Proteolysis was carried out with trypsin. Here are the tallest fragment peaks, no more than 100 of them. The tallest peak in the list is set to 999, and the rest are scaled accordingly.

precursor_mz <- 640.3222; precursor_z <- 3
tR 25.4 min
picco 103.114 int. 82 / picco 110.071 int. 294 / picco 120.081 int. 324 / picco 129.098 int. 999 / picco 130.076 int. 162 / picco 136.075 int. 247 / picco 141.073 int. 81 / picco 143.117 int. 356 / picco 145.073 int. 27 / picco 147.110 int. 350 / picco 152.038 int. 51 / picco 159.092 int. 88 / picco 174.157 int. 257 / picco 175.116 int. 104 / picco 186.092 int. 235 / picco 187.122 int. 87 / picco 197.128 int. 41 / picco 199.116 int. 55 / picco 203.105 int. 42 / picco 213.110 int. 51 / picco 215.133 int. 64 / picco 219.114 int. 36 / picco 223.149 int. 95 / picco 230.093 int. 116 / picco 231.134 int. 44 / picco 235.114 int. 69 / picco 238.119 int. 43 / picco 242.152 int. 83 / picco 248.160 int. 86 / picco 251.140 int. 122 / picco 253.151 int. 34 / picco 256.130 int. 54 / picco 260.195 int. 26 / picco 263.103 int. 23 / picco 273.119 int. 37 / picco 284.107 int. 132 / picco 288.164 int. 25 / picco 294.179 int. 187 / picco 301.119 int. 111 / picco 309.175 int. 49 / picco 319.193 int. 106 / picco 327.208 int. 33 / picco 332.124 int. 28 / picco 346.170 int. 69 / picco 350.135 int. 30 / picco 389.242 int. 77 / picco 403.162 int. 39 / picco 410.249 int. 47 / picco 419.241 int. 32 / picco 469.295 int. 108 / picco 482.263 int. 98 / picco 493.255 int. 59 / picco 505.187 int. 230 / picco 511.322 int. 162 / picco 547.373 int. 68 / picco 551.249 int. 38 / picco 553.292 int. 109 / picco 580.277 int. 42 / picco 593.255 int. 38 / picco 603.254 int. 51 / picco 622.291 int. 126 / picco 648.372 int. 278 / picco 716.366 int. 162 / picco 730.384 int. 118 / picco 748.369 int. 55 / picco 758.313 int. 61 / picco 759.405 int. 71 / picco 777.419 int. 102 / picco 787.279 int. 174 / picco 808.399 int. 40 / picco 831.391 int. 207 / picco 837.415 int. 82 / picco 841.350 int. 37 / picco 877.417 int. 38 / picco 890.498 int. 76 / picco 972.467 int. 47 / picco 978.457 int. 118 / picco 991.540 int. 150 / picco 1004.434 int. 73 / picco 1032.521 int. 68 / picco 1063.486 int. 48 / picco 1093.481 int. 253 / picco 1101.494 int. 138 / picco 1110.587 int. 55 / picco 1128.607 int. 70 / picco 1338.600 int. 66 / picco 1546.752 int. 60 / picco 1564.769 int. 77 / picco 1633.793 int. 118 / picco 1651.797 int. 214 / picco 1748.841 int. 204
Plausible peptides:
1. AVPSGESYHTIEPGTVFK	0.99
PTMs: none
Chemical formula: C87H131N21O28
Error: -1.3 ppm
Matched intensity: 30%
Residues the ladder does not order: A1-V2, G5-Y8, P13-T15, F17-K18
Labelled peaks:
110.071,imm(H)
120.081,imm(F)
136.075,imm(Y)
143.117,a2+
197.128,y3++
238.119,int(PGT-H2O)
256.130,int(PGT)
294.179,y2+
648.372,y6+
759.405,y7-H2O+
777.419,y7+
890.498,y8+
991.540,y9+
1110.587,y10-H2O+
1128.607,y10+
1546.752,y14-H2O+
1564.769,y14+
1633.793,y15-H2O+
1651.797,y15+
1748.841,y16+